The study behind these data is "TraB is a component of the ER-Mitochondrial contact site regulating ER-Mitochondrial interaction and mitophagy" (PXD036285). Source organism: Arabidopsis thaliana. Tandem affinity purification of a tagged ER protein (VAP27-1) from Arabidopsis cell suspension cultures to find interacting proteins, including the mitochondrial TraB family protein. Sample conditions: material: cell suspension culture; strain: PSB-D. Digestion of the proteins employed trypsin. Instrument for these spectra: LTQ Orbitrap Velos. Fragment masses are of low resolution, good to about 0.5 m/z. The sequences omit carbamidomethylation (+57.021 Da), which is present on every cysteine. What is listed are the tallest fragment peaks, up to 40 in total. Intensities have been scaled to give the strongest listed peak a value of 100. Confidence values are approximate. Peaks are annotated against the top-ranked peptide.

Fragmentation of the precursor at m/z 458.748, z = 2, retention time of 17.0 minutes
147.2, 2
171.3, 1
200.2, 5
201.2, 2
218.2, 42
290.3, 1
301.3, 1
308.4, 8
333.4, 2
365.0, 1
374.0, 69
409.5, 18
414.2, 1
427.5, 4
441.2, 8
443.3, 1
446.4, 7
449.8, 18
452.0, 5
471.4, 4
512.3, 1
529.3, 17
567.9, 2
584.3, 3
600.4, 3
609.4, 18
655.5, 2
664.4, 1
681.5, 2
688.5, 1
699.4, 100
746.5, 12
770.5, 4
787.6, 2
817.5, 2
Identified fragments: {"200.2": "y2-18", "218.2": "y2", "308.4": "b3", "374.0": "y6^2", "409.5": "y7^2", "446.4": "y4", "449.8": "precursor-18^2", "471.4": "b4", "584.3": "b5", "609.4": "y5", "681.5": "b6-18", "699.4": "b6", "746.5": "y6", "770.5": "b7", "817.5": "y7"}
Suggested sequence: VAHYLDAK (prob. 0.99)
Theoretical neutral mass: 915.4814 Da
Intensity explained: 84%
Species: Arabidopsis thaliana
Order taken from the database: none